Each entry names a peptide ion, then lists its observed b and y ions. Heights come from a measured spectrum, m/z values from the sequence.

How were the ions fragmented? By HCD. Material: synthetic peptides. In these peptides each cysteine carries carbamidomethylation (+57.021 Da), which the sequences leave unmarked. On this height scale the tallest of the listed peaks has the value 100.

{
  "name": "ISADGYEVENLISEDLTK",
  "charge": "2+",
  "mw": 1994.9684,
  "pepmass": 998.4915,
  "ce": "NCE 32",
  "mass_to_charge": [147.113, 201.123, 248.160, 361.245, 387.187, 444.209, 476.271, 605.314, 607.272, 692.346, 736.315, 805.430, 835.383, 918.514, 964.426, 1032.557, 1078.469, 1161.600, 1191.553, 1260.668, 1389.711, 1552.774, 1609.796, 1724.823],
  "RelativeIntensity": [7, 24, 20, 16, 13, 6, 27, 15, 7, 100, 8, 49, 2, 20, 2, 47, 7, 81, 7, 66, 56, 13, 14, 7],
  "assignment": ["y(1)", "b(2)", "y(2)", "y(3)", "b(4)", "b(5)", "y(4)", "y(5)", "b(6)", "y(6)", "b(7)", "y(7)", "b(8)", "y(8)", "b(9)", "y(9)", "b(10)", "y(10)", "b(11)", "y(11)", "y(12)", "y(13)", "y(14)", "y(15)"]
}

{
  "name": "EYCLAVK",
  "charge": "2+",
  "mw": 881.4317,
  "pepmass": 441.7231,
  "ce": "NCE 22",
  "mass_to_charge": [147.113, 246.181, 293.113, 295.670, 317.218, 377.202, 430.302, 453.144, 566.228, 590.333, 637.265, 736.333, 753.396],
  "RelativeIntensity": [49, 38, 4, 31, 100, 7, 66, 1, 1, 62, 1, 1, 3],
  "assignment": ["y(1)", "y(2)", "b(2)", "y(5)^2", "y(3)", "y(6)^2", "y(4)", "b(3)", "b(4)", "y(5)", "b(5)", "b(6)", "y(6)"]
}

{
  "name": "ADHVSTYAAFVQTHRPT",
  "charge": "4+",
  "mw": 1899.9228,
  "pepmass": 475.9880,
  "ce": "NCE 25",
  "mass_to_charge": [120.066, 217.118, 306.143, 324.130, 329.179, 352.858, 370.196, 373.219, 376.537, 387.674, 419.730, 423.193, 423.199, 430.891, 458.712, 493.264, 510.278, 528.783, 564.301, 611.278, 645.833, 696.357, 739.385, 774.342, 838.453, 845.379],
  "RelativeIntensity": [100, 7, 2, 5, 2, 5, 3, 4, 3, 5, 20, 11, 11, 3, 1, 55, 4, 91, 94, 13, 12, 2, 8, 10, 3, 5],
  "assignment": ["y(1)", "y(2)", "b(6)^2", "b(3)", "y(8)^3", "y(9)^3", "y(6)^2", "y(3)", "y(10)^3", "b(7)^2", "y(7)^2", "b(8)^2", "b(4)", "y(11)^3", "b(9)^2", "y(8)^2", "y(4)", "y(9)^2", "y(10)^2", "b(6)", "y(11)^2", "y(12)^2", "y(6)", "b(7)", "y(7)", "b(8)"]
}

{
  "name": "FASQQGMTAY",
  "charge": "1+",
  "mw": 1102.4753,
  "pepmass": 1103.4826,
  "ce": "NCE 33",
  "mass_to_charge": [182.081, 219.113, 253.118, 306.145, 354.166, 434.203, 562.262, 619.283, 670.286, 750.324, 798.345, 851.372, 922.409],
  "RelativeIntensity": [9, 100, 12, 31, 7, 37, 32, 30, 12, 8, 7, 6, 2],
  "assignment": ["y(1)", "b(2)", "y(2)", "b(3)", "y(3)", "b(4)", "b(5)", "b(6)", "y(6)", "b(7)", "y(7)", "b(8)", "b(9)"]
}